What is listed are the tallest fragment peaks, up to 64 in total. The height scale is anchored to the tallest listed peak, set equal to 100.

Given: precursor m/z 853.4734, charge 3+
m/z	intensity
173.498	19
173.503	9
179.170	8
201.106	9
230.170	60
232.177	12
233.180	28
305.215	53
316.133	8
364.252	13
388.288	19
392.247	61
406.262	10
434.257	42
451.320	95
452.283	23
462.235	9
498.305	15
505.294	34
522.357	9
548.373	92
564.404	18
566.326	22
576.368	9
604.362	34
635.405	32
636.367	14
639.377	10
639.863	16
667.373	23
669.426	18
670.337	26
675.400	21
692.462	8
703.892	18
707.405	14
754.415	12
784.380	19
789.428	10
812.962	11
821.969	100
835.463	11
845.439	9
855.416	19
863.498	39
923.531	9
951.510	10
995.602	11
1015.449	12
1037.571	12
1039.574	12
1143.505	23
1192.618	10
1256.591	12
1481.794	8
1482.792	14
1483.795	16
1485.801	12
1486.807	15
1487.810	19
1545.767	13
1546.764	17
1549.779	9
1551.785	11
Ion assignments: 305.215 [intact tag], 316.133 [int(PMS)], 406.262 [a1], 434.257 [b1], 451.320 [y1], 498.305 [b3^2+], 548.373 [y2], 635.405 [y3], 639.863 [b6^2+], 703.892 [b7^2+], 754.415 [b8^2+], 863.498 [y5], 995.602 [b3], 1546.764 [y12-17]
Best hit: (+304.21)-EK(+304.21)EPGEQTSTPMSPK(+304.21), 0.99
Modifications: a TMTpro tag on the N-terminus, a TMTpro tag on K2 and a TMTpro tag on K15 | Molecular formula: C92[13C]21H187N21[15N]6O36S | Calculated mass: 2557.3879 Da | Precursor error: +4.1 ppm | Matched intensity: 33% | Cleavages seen: 9 of 14 | Organism: Rattus norvegicus | Order taken from the database: K2-E3, P4-E6, S9-T10, P11-M12
Likely interfering peptide: (+304.21)-SYDNAC(+57.02)QIK(+304.21) (2+), giving 564.404 [y2], 670.337 [b3], 692.462 [y3], 784.380 [b4], 855.416 [b5], 923.531 [y5], 1015.449 [b6], 1037.571 [y6], 1143.505 [b7], 1256.591 [b8]

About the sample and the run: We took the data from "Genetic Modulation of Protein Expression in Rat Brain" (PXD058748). The sample material stems from Rattus norvegicus. Recorded for this sample: material: whole brain. Digest: trypsin. Fragmentation by HCD; spectra measured on Orbitrap Fusion.